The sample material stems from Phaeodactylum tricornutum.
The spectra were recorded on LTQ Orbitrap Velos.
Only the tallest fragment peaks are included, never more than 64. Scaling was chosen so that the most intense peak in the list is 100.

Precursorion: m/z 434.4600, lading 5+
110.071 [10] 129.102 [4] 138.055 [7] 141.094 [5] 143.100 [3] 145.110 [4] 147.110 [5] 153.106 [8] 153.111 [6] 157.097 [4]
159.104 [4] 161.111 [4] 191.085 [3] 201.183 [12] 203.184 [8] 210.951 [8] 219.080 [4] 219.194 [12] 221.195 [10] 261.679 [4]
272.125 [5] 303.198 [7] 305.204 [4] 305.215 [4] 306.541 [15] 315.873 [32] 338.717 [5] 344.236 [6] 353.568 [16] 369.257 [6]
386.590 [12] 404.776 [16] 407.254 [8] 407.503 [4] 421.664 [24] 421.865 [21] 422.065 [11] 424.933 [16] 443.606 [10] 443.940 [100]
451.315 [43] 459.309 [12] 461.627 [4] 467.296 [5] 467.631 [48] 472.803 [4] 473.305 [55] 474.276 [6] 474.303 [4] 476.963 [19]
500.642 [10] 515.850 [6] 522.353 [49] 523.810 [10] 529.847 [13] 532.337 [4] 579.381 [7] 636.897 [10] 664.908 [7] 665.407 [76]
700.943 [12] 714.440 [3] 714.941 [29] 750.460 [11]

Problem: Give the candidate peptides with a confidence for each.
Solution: (+304.21)-K(+304.21)AHIVDGVAM(+15.99)AK(+304.21)
Probability correct: 90%
Competing matches: none in contention

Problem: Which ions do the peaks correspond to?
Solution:
  443.940 b7 3+
  665.407 b7 2+
  473.305 b3 2+
  522.353 y2
  451.315 y1
  315.873 b3 3+
  714.941 b8 2+
  421.664 precursor-CH4SO 5+
  421.865 precursor-CH4SO 5+ isotope
  476.963 b8 3+
  424.933 b6 3+
  404.776 b2 2+
  353.568 b4 3+
  529.847 b4 2+
  386.590 b5 3+
  422.065 precursor-CH4SO 5+ 2nd isotope
  750.460 b9 2+
  500.642 b9 3+
  110.071 imm(H)
  636.897 b6 2+
  579.381 b5 2+
  369.257 b1 2+
  272.125 internal-VDG
  157.097 internal-GV
  219.080 internal-AM(+15.99)
  305.215 intact tag
  261.679 y2 2+
  129.102 internal-GV-CO
  191.085 internal-AM(+15.99)-CO